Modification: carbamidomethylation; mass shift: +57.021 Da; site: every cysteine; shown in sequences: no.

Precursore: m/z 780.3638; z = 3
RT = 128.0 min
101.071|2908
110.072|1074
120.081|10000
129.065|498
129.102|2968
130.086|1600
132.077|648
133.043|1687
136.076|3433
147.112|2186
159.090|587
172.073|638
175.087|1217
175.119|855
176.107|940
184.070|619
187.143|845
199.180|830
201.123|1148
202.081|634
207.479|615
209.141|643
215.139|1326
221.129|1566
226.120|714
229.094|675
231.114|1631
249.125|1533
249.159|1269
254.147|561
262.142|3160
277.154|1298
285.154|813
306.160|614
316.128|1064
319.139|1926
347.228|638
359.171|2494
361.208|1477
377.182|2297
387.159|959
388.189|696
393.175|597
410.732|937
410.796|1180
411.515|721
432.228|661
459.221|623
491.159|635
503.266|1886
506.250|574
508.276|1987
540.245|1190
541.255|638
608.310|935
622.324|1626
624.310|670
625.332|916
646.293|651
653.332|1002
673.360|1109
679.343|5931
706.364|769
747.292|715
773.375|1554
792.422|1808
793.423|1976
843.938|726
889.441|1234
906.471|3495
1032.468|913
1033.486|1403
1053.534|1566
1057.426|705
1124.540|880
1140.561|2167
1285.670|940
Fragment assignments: [(101.071, "Imm-Q"), (120.081, "Imm-F"), (129.102, "y1-18"), (130.086, "y1-17"), (133.043, "Imm-C(cam)"), (136.076, "Imm-Y"), (147.112, "y1"), (172.073, "int GN"), (184.070, "int SN-18"), (202.081, "int SN"), (221.129, "a2"), (229.094, "int NN"), (231.114, "b2-18"), (249.125, "b2"), (249.159, "int YL-28"), (262.142, "y2"), (277.154, "int YL"), (285.154, "int NLG"), (316.128, "int SNN"), (319.139, "int GNF"), (359.171, "b3-18"), (361.208, "y3"), (377.182, "b3"), (387.159, "int ASNN"), (393.175, "int TQY"), (508.276, "y4"), (540.245, "b4"), (622.324, "y5"), (625.332, "a5"), (653.332, "b5"), (679.343, "y6"), (706.364, "b6-18"), (792.422, "y7"), (889.441, "y8-17"), (906.471, "y8"), (1053.534, "y9"), (1140.561, "y10")]
Candidates:
#1 FTQYLASNNCSFNLGNFVDK (confidence 0.99)
Elemental formula: C104H151N27O33S; Mass error: +0.3 ppm; Intensity explained: 67%; Bonds covered: 14 of 19; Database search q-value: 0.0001; Precursor neutral mass: 2338.070 Da; Order not shown by the fragments: F1-T2, A6-C10

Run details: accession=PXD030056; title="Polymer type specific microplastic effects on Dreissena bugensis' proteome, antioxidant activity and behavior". The sample material stems from Dreissena rostriformis bugensis. Digestive gland lysed in urea/thiourea/CHAPS buffer, sonicated, reduced, alkylated and trypsin-digested in solution; nano-LC on PepMap C18 (50 cm) with 170 min gradient; Q Exactive HF-X data-dependent acquisition, top 15. The sample: material: digestive gland. Cleaved with trypsin. The instrument used was Q Exactive HF-X.